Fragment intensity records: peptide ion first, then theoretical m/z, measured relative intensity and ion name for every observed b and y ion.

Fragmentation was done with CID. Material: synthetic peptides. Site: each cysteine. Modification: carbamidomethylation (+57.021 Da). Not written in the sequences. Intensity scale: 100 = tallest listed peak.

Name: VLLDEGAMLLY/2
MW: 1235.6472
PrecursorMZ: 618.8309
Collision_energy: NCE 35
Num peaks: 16
182.081 15 y1
295.165 35 y2
326.244 4 b3
408.249 10 y3
441.271 11 b4
539.290 30 y4
570.313 14 b5
610.327 14 y5
667.348 12 y6
698.372 27 b7
796.391 18 y7
829.412 24 b8
911.418 7 y8
942.496 83 b9
1024.502 2 y9
1055.581 100 b10

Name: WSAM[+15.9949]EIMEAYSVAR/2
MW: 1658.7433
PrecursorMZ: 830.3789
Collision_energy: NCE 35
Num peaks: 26
246.156 6 y2
274.119 2 b2
345.156 8 b3
432.257 37 y4
463.724 2 y8^2
492.191 5 b4
520.266 2 y9^2
595.320 41 y5
621.234 9 b5
666.357 42 y6
693.823 15 y12^2
734.318 20 b6
737.339 3 y13^2
795.400 55 y7
865.358 8 b7
926.440 100 y8
994.401 8 b8
1039.524 38 y9
1065.438 11 b9
1168.567 26 y10
1228.501 14 b10
1315.602 15 y11
1386.639 13 y12
1414.602 3 b12
1473.671 5 y13
1485.639 3 b13

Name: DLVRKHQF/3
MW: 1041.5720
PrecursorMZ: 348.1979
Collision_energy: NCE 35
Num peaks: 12
166.086 8 y1
229.118 13 b2
294.145 4 y2
306.695 2 b5^2
328.187 3 b3
358.204 5 y5^2
375.224 6 b6^2
407.738 100 y6^2
431.204 5 y3
439.254 19 b7^2
464.280 6 y7^2
612.383 2 b5

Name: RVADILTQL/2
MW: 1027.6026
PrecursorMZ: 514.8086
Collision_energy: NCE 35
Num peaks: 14
260.160 23 y2
327.214 3 b3
334.708 9 b6^2
361.208 35 y3
385.232 51 b7^2
442.241 4 b4
449.261 57 b8^2
474.292 17 y4
555.325 31 b5
587.376 2 y5
668.409 100 b6
702.403 2 y6
769.457 64 b7
897.515 18 b8

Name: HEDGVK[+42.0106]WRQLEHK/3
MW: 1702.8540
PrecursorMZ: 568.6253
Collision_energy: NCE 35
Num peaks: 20
267.109 16 b2
284.172 12 y2
382.136 9 b3
498.772 2 y7^2
526.298 39 y4
538.226 5 b5
583.825 2 y8^2
589.789 1 b9^2
633.359 1 y9^2
646.331 11 b10^2
654.357 1 y5
661.870 17 y10^2
708.331 4 b6
710.852 100 b11^2
719.383 60 y11^2
779.381 66 b12^2
783.905 53 y12^2
894.410 1 b7
1291.654 2 b10
1420.697 1 b11